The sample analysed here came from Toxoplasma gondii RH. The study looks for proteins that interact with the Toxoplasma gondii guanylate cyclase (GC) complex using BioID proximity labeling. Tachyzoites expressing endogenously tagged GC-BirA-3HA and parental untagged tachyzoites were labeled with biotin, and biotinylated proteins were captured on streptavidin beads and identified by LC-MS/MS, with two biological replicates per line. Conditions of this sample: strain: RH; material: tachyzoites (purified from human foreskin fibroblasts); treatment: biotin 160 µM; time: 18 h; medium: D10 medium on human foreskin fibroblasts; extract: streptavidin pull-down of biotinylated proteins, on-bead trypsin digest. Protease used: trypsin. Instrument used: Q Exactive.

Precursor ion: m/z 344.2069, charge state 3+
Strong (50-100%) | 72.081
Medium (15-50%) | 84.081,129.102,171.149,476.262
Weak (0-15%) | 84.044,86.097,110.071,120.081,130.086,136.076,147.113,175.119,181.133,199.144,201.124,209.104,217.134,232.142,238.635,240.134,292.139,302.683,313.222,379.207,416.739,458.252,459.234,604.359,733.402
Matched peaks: {"imm V": 72.08, "imm E-H2O": 84.04, "imm K-NH3": 84.08, "imm F": 120.08, "a2": 171.15, "y1": 175.12, "b2-H2O": 181.13, "b2": 199.14, "y2": 232.14, "y4++": 238.64, "y5++": 302.68, "y3": 379.21, "y7++": 416.74, "y4-H2O": 458.25, "y4-NH3": 459.23, "y4": 476.26, "y5": 604.36, "y6": 733.40}
Match: VVVEKPFGR
Reliability: 0.99
Mods: none
Chemical formula: C48H79N13O12
Calculated monoisotopic mass: 1029.5971 Da
Intensity explained: 71%
Bonds covered: 7 of 8
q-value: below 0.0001
Stretches of unproven order: none